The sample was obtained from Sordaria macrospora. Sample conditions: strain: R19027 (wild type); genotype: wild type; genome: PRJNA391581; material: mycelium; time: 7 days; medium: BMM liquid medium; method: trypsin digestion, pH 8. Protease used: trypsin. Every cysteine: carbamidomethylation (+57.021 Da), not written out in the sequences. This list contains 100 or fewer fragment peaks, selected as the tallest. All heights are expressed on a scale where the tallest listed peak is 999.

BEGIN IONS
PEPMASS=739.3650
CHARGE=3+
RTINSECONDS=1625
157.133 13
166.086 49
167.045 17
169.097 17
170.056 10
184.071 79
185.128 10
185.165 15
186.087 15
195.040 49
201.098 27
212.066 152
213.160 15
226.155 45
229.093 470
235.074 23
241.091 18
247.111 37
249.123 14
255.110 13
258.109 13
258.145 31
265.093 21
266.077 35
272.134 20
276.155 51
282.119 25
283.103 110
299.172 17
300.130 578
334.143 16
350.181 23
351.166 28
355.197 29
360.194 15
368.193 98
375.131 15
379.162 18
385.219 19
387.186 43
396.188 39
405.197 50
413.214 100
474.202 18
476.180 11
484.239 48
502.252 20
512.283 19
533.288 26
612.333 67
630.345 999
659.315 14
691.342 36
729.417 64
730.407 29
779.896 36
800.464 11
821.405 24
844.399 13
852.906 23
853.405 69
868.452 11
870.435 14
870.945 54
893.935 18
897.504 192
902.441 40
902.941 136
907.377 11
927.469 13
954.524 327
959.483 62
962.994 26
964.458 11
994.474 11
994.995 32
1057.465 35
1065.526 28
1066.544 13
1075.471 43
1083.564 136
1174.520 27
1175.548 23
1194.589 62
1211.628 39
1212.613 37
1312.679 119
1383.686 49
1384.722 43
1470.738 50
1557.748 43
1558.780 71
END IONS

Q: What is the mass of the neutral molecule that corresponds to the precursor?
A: 2215.073 Da, i.e. (m/z − 1.00728) × 3.

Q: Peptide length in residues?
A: Peptide length = 21 residues.

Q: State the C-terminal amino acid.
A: Lysine (K).

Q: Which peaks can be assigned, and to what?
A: [(157.133, "internal AI-28"), (169.097, "internal PA"), (185.128, "internal AI"), (185.165, "internal IV-28"), (186.087, "internal NA"), (201.098, "a2"), (212.066, "b2-17"), (213.160, "internal IV"), (226.155, "internal PK"), (229.093, "b2"), (235.074, "internal M[Oxidation]S"), (247.111, "internal VM[Oxidation]"), (258.109, "internal QE"), (258.145, "y2-18"), (272.134, "a3"), (276.155, "y2"), (282.119, "b3-18"), (283.103, "b3-17"), (299.172, "internal NAI"), (300.130, "b3"), (334.143, "internal VM[Oxidation]S"), (355.197, "internal PKE"), (360.194, "internal IVM[Oxidation]"), (385.219, "a4"), (387.186, "y3-18"), (396.188, "b4-17"), (405.197, "y3"), (413.214, "b4"), (484.239, "internal PKEE"), (512.283, "b5"), (533.288, "y4"), (612.333, "y5-18"), (630.345, "y5"), (659.315, "b6"), (729.417, "y6"), (844.399, "y16-17^2"), (852.906, "y16^2"), (893.935, "y17-17^2"), (897.504, "y8"), (902.441, "y17^2"), (954.524, "y9"), (1066.544, "y10-17"), (1083.564, "y10"), (1194.589, "y11-17"), (1211.628, "y11"), (1312.679, "y12"), (1470.738, "y14")]

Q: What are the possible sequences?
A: NNAIVM[Oxidation]SSATQEGPAVPKEEK [99%]

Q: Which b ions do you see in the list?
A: b2, b3, b4, b5 and b6.

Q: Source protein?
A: Uncharacterized protein (SMACR_01839, A0A8S9A0M4), residues 22 to 42.

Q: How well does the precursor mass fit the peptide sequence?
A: The deviation from the calculated m/z of 739.3670 is -2.7 ppm.